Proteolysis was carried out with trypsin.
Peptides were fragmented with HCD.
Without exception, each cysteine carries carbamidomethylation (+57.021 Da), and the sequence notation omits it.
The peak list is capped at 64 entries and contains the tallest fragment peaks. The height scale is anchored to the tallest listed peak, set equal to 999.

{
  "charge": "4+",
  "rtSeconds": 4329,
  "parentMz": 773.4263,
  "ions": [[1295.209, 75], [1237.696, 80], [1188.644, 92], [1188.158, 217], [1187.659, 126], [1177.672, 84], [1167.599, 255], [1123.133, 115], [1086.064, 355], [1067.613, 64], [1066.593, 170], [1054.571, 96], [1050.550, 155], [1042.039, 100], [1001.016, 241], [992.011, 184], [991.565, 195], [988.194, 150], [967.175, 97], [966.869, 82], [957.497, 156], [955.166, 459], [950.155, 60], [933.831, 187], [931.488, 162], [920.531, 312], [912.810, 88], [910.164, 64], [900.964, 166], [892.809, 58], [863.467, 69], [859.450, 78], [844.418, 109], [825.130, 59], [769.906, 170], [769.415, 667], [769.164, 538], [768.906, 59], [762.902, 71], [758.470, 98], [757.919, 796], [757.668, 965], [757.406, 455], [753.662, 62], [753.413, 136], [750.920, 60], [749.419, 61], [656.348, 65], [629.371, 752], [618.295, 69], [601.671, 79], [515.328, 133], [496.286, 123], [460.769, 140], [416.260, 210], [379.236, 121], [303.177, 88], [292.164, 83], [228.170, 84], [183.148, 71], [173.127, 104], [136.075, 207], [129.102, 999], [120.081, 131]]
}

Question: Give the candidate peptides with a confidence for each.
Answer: KVAGM[Oxidation]DVELTVEERNLLSVAYKNVIGAR
Match confidence: 0.90

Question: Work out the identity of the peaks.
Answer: 629.371 [y6], 769.415 [parent-NH3++++ 13C], 769.164 [parent-NH3++++], 955.166 [y26+++], 1086.064 [b20++], 920.531 [y8], 1167.599 [b21++], 1001.016 [b18++], 1188.158 [y21++ 13C], 416.260 [y4], 136.075 [Imm-Y], 991.565 [y9], 992.011 [b18-H2O++], 1066.593 [y19++], 900.964 [b16++], 931.488 [y25+++], 957.497 [b17++], 1050.550 [b19++], 988.194 [y27+++], 460.769 [y8++], 515.328 [y5], 1187.659 [y21++], 496.286 [y9++], 379.236 [y7++], 1123.133 [y20++], 844.418 [b15++], 1042.039 [b19-NH3++], 303.177 [y3], 1177.672 [y11], 228.170 [b2], 292.164 [internal YK], 601.671 [y16+++], 859.450 [b23+++], 863.467 [y23+++], 618.295 [b6], 750.920 [y14-NH3++], 825.130 [y22+++], 768.906 [parent-H2O++++]

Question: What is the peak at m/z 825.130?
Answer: Ion: y22+++. m/z: 825.130. Corresponds to the last 22 residues (VELTVEERNLLSVAYKNVIGAR), charge 3+.

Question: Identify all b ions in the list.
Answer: b2, b6, b15, b16, b17, b18, b19, b20, b21 and b23.

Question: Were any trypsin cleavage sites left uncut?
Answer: Yes: after K1, R14 and K22 (3 in all).

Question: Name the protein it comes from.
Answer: 14-3-3 protein epsilon (YWHAE, P62258), residues 29 to 56.